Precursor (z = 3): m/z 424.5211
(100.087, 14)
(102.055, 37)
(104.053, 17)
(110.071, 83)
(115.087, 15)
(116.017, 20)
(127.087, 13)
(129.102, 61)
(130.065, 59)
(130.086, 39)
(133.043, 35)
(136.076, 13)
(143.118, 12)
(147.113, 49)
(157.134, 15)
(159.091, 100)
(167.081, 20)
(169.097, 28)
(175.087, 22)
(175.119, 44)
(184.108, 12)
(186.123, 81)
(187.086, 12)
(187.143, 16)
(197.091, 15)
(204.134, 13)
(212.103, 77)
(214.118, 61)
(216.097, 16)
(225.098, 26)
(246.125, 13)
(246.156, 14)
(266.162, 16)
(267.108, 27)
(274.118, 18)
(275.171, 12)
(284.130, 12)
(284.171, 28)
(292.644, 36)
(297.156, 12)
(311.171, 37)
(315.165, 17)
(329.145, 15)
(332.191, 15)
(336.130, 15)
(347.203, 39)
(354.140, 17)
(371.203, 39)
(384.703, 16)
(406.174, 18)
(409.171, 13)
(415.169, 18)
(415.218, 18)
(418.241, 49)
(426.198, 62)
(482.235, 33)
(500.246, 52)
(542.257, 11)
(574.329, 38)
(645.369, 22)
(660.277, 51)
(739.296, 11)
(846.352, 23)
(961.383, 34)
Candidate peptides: {"PNVDWC(cam)ESHK": "almost certain"}
Monoisotopic mass: 1270.5401 Da
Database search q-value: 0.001
Taxon: Marchantia polymorpha
Order taken from the database: P1-N2
Labelled peaks:
(100.087, 14) "none"
(102.055, 37) "imm(E)"
(104.053, 17) "none"
(110.071, 83) "imm(H)"
(115.087, 15) "none"
(116.017, 20) "none"
(127.087, 13) "none"
(129.102, 61) "y1-18"
(130.065, 59) "none"
(130.086, 39) "y1-17"
(133.043, 35) "imm(C(cam))"
(136.076, 13) "none"
(143.118, 12) "none"
(147.113, 49) "y1"
(157.134, 15) "none"
(159.091, 100) "imm(W)"
(167.081, 20) "none"
(169.097, 28) "none"
(175.087, 22) "none"
(175.119, 44) "none"
(184.108, 12) "a2"
(186.123, 81) "none"
(187.086, 12) "none"
(187.143, 16) "none"
(197.091, 15) "none"
(204.134, 13) "none"
(212.103, 77) "b2"
(214.118, 61) "none"
(216.097, 16) "none"
(225.098, 26) "none"
(246.125, 13) "none"
(246.156, 14) "none"
(266.162, 16) "y2-18"
(267.108, 27) "none"
(274.118, 18) "none"
(275.171, 12) "none"
(284.130, 12) "none"
(284.171, 28) "y2"
(292.644, 36) "none"
(297.156, 12) "none"
(311.171, 37) "b3"
(315.165, 17) "none"
(329.145, 15) "NVD internal"
(332.191, 15) "none"
(336.130, 15) "ESH-18 internal"
(347.203, 39) "none"
(354.140, 17) "ESH internal"
(371.203, 39) "y3"
(384.703, 16) "none"
(406.174, 18) "none"
(409.171, 13) "b4-17"
(415.169, 18) "y6-17^2"
(415.218, 18) "none"
(418.241, 49) "none"
(426.198, 62) "b4"
(482.235, 33) "y4-18"
(500.246, 52) "y4"
(542.257, 11) "none"
(574.329, 38) "none"
(645.369, 22) "none"
(660.277, 51) "y5"
(739.296, 11) "none"
(846.352, 23) "y6"
(961.383, 34) "y7"

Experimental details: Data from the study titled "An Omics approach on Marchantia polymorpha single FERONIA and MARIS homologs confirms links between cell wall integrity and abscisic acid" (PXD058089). Sample: Marchantia polymorpha. For digestion, trypsin was used. Spectra were recorded on Q Exactive Plus using HCD fragmentation.